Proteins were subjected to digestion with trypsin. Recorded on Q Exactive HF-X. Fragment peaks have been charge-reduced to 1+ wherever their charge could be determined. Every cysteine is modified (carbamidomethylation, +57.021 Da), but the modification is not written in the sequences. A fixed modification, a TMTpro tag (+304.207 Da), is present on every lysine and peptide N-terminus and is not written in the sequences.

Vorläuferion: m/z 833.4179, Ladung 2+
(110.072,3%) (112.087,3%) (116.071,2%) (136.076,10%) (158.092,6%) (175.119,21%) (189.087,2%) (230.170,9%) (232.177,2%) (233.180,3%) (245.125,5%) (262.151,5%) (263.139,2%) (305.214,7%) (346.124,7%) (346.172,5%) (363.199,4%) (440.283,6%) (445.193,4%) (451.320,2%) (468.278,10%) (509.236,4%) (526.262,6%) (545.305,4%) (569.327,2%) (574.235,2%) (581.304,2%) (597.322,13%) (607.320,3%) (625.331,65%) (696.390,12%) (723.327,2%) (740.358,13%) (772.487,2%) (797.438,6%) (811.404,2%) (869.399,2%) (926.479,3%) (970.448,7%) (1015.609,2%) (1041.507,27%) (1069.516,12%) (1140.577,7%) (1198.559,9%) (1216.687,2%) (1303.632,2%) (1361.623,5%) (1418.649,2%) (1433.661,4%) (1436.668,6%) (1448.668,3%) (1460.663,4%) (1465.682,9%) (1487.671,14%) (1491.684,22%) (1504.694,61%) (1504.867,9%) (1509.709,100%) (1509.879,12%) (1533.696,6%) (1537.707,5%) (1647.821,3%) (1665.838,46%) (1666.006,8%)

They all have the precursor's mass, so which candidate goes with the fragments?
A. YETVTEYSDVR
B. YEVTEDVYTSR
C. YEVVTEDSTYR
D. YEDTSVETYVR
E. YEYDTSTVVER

Chosen: B (YEVTEDVYTSR). Matches (b and y ions) = 7 for A, 18 for B, 9 for C, 5 for D and 5 for E.

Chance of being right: 0.99
Ions assigned:
mz,ion
175.119,y1
262.151,y2
363.199,y3
526.262,y4
625.331,y5
740.358,y6
869.399,y7
970.448,y8
1069.516,y9
1198.559,y10
468.278,b1
597.322,b2
696.390,b3
797.438,b4
926.479,b5
1041.507,b6
1140.577,b7
1303.632,b8
158.092,y1-NH3
245.125,y2-NH3
346.172,y3-NH3
509.236,y4-NH3
607.320,y5-H2O
723.327,y6-NH3
440.283,a1
569.327,a2
1665.838,parent
189.087,TS internal
263.139,VY internal
346.124,TED internal
445.193,VTED internal
112.087,immonium R-NH3
136.076,immonium Y
305.214,tag ion